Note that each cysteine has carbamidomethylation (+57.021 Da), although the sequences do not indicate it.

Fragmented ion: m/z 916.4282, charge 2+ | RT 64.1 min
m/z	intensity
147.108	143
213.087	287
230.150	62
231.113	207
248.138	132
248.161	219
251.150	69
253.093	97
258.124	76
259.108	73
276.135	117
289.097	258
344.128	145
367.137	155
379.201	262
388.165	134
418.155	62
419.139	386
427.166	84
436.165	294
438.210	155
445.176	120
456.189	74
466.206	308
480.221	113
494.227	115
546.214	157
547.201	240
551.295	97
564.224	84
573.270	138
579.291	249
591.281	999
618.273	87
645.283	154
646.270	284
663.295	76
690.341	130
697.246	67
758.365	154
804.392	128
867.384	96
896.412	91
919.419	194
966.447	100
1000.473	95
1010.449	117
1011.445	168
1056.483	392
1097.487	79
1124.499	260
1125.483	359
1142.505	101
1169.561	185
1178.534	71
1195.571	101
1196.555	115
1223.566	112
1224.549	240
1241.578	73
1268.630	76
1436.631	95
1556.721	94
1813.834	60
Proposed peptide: QFCQVIHDNVPDMTK
Match probability: 99%
Not ruled out: none in contention
Modified residues: only the fixed ones
Formula: C78H122N22O25S2
Monoisotopic mass: 1830.8393 Da
Precursor error: +1.4 ppm
Backbone bonds with an ion: 12 of 14
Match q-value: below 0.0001
Protein: EF-hand domain-containing protein (g.40044, A0A1B6FWI5)
Location: 112-126
Measured neutral mass: 1830.842 Da
Interpreted peaks: y2 at 248.161; y3 at 379.201; y4 at 494.227; y5 at 591.281; y7 at 804.392; y8 at 919.419; y9 at 1056.483; y10 at 1169.561; y11 at 1268.630; y13 at 1556.721; b2 at 276.135; b3 at 436.165; b4 at 564.224; b5 at 663.295; b9 at 1142.505; b10 at 1241.578; y2-18 at 230.150; y5-18 at 573.270; b2-18 at 258.124; b2-17 at 259.108; b3-18 at 418.155; b3-17 at 419.139; b4-18 at 546.214; b4-17 at 547.201; b5-18 at 645.283; b5-17 at 646.270; b6-18 at 758.365; b7-17 at 896.412; b8-18 at 1010.449; b8-17 at 1011.445; b9-18 at 1124.499; b9-17 at 1125.483; b10-18 at 1223.566; b10-17 at 1224.549; b12-17 at 1436.631; a2 at 248.138; int. PD at 213.087; int. IH at 251.150; int. HD at 253.093; int. CQ at 289.097; int. PDM at 344.128; int. HDN at 367.137; int. CQV at 388.165; int. PDMT at 445.176; int. HDNV at 466.206; int. IHDN at 480.221

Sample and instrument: Peptides were generated by digestion with trypsin. Spectrometer: Orbitrap Fusion Lumos.